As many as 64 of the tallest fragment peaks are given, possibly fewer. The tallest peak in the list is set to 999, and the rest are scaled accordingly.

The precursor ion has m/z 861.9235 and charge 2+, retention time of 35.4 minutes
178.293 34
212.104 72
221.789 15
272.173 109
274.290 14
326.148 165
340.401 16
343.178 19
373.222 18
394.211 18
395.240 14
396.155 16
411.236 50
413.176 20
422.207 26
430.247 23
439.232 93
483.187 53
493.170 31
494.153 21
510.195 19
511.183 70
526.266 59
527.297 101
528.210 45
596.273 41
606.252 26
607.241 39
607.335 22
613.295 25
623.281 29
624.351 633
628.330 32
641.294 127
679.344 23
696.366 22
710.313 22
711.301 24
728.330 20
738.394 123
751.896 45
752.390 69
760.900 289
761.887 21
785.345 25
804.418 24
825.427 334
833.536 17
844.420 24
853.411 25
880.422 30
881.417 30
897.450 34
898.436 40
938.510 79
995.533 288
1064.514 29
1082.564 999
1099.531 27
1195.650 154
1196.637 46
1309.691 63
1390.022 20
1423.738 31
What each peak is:
y2 +PR: 272.173
y3 +T: 373.222
y4 +G: 430.247
y5 +P: 527.297
y6 +P: 624.351
y7 +N: 738.394
y8 +S: 825.427
y9 +I: 938.510
y10 +G: 995.533
y11 +S: 1082.564
y12 +I: 1195.650
y13 +N: 1309.691
y14 +N: 1423.738
y15^2 +P: 760.900
y16^2 +S: 804.418
b5: 528.210
b6 +I: 641.294
b7 +S: 728.330
b8 +G: 785.345
b9 +I: 898.436
y15-H2O^2: 751.896
y15-NH3^2: 752.390
b4-H2O: 396.155
b5-H2O: 510.195
b5-NH3: 511.183
b6-H2O: 623.281
b7-H2O: 710.313
b7-NH3: 711.301
b9-H2O: 880.422
a6: 613.295
prec-NH3^2: 853.411
int PN: 212.104
int PNN: 326.148
int PNNI: 439.232
int PNNIS: 526.266
Peptide call: N[Deamidated]SPNNISGISNPPGTPR, high
Calculated mass: 1721.8333 Da | Explained intensity: 85% | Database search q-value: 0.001 | Source protein: Single-stranded DNA-binding protein 3 (SSBP3, Q9BWW4) | Organism: Homo sapiens | Measured neutral mass: 1721.832 Da | Order taken from the database: P16-R17

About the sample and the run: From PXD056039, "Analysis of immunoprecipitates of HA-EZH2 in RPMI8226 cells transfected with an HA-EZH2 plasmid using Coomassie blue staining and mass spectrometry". The sample under study is from Homo sapiens. The sample: strain: RPMI8226; material: myeloma cell line immunoprecipitate; genotype: transfected with HA-EZH2 plasmid; treatment: anti-HA immunoprecipitation (bait HA-EZH2); extract: anti-HA immunoprecipitate, SDS-PAGE gel band, trypsin digest. Proteins were cut into peptides with trypsin. The mass spectrometer used was LTQ Orbitrap, with HCD as the fragmentation method.